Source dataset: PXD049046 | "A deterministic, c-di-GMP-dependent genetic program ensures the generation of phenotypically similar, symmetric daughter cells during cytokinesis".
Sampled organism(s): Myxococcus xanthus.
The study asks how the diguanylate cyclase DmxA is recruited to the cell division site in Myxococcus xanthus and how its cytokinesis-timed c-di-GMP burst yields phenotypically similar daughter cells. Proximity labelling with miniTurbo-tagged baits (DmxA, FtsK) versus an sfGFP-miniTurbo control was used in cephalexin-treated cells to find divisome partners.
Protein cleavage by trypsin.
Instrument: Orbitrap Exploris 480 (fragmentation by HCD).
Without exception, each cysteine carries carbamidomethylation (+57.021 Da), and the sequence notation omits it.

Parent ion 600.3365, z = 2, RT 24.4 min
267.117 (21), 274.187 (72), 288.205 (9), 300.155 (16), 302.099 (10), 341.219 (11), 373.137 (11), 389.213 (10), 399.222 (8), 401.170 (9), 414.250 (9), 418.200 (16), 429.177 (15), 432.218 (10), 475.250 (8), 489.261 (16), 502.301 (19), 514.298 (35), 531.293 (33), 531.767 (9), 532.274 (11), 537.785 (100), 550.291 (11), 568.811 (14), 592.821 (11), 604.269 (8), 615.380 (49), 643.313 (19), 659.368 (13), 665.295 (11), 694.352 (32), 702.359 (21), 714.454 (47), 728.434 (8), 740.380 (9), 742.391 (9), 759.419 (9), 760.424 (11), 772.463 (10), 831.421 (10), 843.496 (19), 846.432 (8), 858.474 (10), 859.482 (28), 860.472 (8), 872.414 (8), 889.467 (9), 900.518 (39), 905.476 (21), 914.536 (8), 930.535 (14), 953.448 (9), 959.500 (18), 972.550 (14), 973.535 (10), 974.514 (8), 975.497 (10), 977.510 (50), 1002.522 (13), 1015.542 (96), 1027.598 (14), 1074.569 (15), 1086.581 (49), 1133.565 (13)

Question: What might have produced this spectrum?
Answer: {"IADGEVLLDVR": 0.99}

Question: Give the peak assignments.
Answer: 274.187 y2 | 300.155 b3 | 302.099 int(DGE) | 373.137 int(ADGE) | 389.213 y3 | 399.222 int(GEVL) | 401.170 int(DGEV) | 502.301 y4 | 615.380 y5 | 714.454 y6 | 843.496 y7 | 900.518 y8 | 1015.542 y9 | 1086.581 y10

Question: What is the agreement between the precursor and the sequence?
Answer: Using the theoretical m/z of 600.3352, one obtains an error of +2.2 ppm.

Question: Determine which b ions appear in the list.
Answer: b3.

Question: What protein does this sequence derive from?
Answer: L-seryl-tRNA(Sec) selenium transferase (selA, A0AAE6G055), residues 432 to 442.

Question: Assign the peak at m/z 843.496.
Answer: m/z 843.496, ion y7, the last 7 residues (EVLLDVR), charge 1+.